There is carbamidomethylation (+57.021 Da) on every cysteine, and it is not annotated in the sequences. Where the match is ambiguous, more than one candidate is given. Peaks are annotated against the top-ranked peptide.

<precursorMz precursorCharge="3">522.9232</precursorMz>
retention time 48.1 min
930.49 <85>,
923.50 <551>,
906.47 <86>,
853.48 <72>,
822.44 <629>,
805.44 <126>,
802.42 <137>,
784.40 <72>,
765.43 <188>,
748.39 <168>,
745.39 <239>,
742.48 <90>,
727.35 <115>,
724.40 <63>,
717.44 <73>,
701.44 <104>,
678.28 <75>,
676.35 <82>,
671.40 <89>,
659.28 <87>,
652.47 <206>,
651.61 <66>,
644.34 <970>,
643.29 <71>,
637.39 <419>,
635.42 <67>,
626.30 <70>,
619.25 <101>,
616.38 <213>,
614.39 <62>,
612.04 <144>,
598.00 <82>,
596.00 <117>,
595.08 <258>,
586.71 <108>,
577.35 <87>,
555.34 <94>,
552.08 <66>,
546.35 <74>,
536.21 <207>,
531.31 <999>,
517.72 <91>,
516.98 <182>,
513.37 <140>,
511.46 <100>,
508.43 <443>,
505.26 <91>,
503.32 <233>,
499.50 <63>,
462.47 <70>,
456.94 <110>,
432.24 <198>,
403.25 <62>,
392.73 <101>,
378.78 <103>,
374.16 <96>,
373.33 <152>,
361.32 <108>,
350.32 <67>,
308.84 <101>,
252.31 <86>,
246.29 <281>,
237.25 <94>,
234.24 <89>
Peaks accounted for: 246.29 [y2] | 361.32 [y3] | 373.33 [b6^2] | 392.73 [b7-H2O^2] | 432.24 [b3] | 456.94 [b8-H2O^2] | 462.47 [y8^2] | 503.32 [a4] | 508.43 [y4] | 516.98 [precursor-H2O^3] | 531.31 [b4] | 616.38 [a5] | 637.39 [y5] | 644.34 [b5] | 652.47 [b11-H2O^2] | 745.39 [b6] | 748.39 [y6-NH3] | 765.43 [y6] | 784.40 [b7-H2O] | 802.42 [b7] | 805.44 [y7-NH3] | 822.44 [y7] | 906.47 [y8-NH3] | 923.50 [y8] | 930.49 [b8]
Hits: {"CRDVLTGQEFDVK": "99%"}
PTMs: only the fixed ones
Formula: C66H107N19O23S
Precursor mass error: -1.9 ppm
Backbone bonds with an ion: 9 of 12
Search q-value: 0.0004
Organism: Pogona vitticeps
Neutral mass: 1565.748 Da

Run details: The sample comes from Pogona vitticeps. The digesting enzyme was trypsin. Acquisition was done on Orbitrap Fusion Lumos. Low-resolution MS/MS; allow 0.5 m/z on fragment masses.